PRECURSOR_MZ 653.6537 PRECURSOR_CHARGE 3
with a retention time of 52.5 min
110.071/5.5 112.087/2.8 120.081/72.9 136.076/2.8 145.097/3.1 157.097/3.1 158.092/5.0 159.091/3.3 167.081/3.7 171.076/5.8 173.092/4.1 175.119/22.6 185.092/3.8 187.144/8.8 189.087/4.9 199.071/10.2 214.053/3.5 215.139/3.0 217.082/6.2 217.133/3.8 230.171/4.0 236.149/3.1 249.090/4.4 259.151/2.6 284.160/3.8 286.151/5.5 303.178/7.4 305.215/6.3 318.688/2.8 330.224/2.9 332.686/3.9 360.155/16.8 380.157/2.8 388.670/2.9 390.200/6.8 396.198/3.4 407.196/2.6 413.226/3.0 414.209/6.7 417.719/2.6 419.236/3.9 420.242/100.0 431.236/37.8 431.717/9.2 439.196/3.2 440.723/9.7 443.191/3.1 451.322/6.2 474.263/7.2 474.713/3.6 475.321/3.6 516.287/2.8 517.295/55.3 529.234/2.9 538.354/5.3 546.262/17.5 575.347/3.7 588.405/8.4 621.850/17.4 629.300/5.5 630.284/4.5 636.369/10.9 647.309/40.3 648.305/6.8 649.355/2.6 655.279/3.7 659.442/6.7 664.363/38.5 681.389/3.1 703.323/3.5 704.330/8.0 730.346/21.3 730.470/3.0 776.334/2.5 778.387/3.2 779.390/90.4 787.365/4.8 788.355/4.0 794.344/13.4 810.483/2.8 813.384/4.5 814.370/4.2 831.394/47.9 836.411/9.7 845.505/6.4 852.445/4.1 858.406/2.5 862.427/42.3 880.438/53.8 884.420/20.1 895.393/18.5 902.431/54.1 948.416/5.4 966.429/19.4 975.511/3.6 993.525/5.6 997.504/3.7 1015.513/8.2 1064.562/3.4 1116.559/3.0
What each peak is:
y1 +R 175.119
y2 +Q 303.178
y3 +Q 431.236
y4 +D 546.262
y5 +T 647.309
y6 +M(ox) 794.344
y7 +T 895.393
y8 +A 966.429
y11^2 +DTL 648.305
b1 +(tmtpro)-D 420.242
b2 +P 517.295
b3 +F 664.363
b4 +D 779.390
b5 +T 880.438
b6 +L 993.525
b7 +A 1064.562
y1-NH3 158.092
y2-NH3 286.151
y3-H2O 413.226
y3-NH3 414.209
y4-NH3 529.234
y5-H2O 629.300
y5-NH3 630.284
y6-CH4SO 730.346
y6-H2O 776.334
y6-H2O^2 388.670
y7-CH4SO 831.394
y7-H2O^2 439.196
y8-CH4SO 902.431
y8-H2O 948.416
y8-H2O^2 474.713
y9-CH4SO 1015.513
y10-CH4SO 1116.559
b5-H2O 862.427
b6-H2O 975.511
a3 636.369
a5 852.445
internal-AT-CO 145.097
internal-AT 173.092
internal-TL-CO 187.144
internal-DT-CO 189.087
internal-DT-H2O 199.071
internal-TL 215.139
internal-DT 217.082
internal-TM(ox) 249.090
internal-PFD 360.155
imm R-NH3 112.087
imm F 120.081
cleaved tag 305.215
Possible sequences:
1) (tmtpro)-DPFDTLATM(ox)TDQQR: confident
Mods: a TMTpro tag on the N-terminus and oxidation on M9; Intensity explained: 78%; From protein: Zinc finger RNA-binding protein (ZFR, Q96KR1); Residues the ladder does not order: none

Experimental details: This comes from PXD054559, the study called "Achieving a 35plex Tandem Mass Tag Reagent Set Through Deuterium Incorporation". Sample origin: Homo sapiens. Experimental condition: material: cells. The proteins were cleaved with trypsin. Acquired with HCD fragmentation.